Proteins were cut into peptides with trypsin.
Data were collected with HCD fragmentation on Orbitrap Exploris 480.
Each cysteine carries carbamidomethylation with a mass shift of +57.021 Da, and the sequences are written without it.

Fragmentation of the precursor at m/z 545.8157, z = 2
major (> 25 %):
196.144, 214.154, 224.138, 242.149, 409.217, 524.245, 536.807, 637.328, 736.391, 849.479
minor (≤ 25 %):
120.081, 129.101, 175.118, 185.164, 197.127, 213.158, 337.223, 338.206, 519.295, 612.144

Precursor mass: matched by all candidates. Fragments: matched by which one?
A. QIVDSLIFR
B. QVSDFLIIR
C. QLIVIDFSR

C fits best. Match counts for b and y ions: 3 for A, 1 for B and 7 for C.

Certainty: 99%
Ions assigned: Imm-F 120.081 | y1 175.118 | IV-CO internal 185.164 | IV internal 213.158 | a2 214.154 | b2-H2O 224.138 | b2 242.149 | b3-H2O 337.223 | b3-NH3 338.206 | y3 409.217 | y4 524.245 | parent-H2O^2 536.807 | y5 637.328 | y6 736.391 | y7 849.479